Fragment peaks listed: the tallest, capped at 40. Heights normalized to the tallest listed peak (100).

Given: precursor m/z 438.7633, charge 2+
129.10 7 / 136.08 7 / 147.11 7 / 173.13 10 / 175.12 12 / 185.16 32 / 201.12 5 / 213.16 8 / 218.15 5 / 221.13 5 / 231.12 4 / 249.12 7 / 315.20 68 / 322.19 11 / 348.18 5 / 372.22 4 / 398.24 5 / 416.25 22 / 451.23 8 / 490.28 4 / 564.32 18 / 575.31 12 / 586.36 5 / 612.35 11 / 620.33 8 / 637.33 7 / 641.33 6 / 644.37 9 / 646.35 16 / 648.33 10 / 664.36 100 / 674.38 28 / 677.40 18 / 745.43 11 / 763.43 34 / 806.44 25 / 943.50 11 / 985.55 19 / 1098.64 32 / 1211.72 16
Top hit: IVTFTPAK, firm, 99%
Mods: none
Monoisotopic mass: 875.5117 Da
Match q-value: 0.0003
Matched peaks: y1-H2O 129.10, y1 147.11, a2 185.16, y2-NH3 201.12, b2 213.16, y2 218.15, int. TF-CO 221.13, int. TF 249.12, y3 315.20, y4-H2O 398.24, y4 416.25, y6-H2O 646.35, y6 664.36, y7-H2O 745.43, y7 763.43
Probably co-isolated: VLIANRGEIAVR/3 at m/z 437.60, with y1 175.12, y6 644.37, y9 985.55, y10 1098.64, y11 1211.72

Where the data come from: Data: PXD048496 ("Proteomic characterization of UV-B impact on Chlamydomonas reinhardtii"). Organism: Chlamydomonas reinhardtii. Experimental condition: material: cells, membrane-enriched pellet; treatment: UV-B; time: 16 h; medium: High Salt Medium. The peptides come from proteins digested with trypsin. Recorded on Q Exactive HF.